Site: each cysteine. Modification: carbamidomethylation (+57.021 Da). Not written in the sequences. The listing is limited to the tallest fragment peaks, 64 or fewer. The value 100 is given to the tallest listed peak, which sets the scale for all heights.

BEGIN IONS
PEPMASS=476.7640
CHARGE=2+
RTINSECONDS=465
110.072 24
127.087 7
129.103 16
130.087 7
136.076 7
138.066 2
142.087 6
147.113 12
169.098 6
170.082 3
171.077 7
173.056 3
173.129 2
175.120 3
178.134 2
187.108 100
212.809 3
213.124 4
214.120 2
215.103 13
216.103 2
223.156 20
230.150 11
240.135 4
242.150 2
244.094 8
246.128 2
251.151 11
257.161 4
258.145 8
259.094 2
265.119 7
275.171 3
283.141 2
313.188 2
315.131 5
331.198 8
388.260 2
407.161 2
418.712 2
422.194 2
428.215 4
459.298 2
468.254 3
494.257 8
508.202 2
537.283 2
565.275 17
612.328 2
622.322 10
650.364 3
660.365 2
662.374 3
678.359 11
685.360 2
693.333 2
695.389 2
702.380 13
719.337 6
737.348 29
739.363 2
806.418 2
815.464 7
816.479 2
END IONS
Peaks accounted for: 147.113: y(1) | 275.171: y(2) | 388.260: y(3) | 459.298: y(4) | 230.150: y(4) 2+ | 702.380: y(6) | 815.464: y(7) | 251.151: b(2) | 565.275: b(5) | 283.141: b(5) 2+ | 678.359: b(6) | 806.418: b(7) | 129.103: y(1)-H2O | 130.087: y(1)-NH3 | 257.161: y(2)-H2O | 258.145: y(2)-NH3 | 685.360: y(6)-NH3 | 223.156: a(2) | 537.283: a(5) | 650.364: a(6) | 468.254: parent-NH3 2+ | 313.188: internal-ALQ | 315.131: internal-NEA | 428.215: internal-INEA | 110.072: H immonium
Best hit: HINEALQK
Confidence in the match: high
PTMs: none
Theoretical neutral mass: 951.5138 Da
Precursor error: -0.3 ppm
Bonds covered: 6 of 7
Protein: N-acylneuraminate cytidylyltransferase B (cmasb, H9BFW7)
Measured neutral mass: 951.513 Da
Residues whose order the peaks leave open: N3-E4

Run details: The sample derives from Danio rerio. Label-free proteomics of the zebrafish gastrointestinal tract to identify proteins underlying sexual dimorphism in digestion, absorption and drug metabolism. The sample: material: gastrointestinal tract. Enzyme used for proteolysis: trypsin. Instrument = Q Exactive HF; fragmentation = HCD.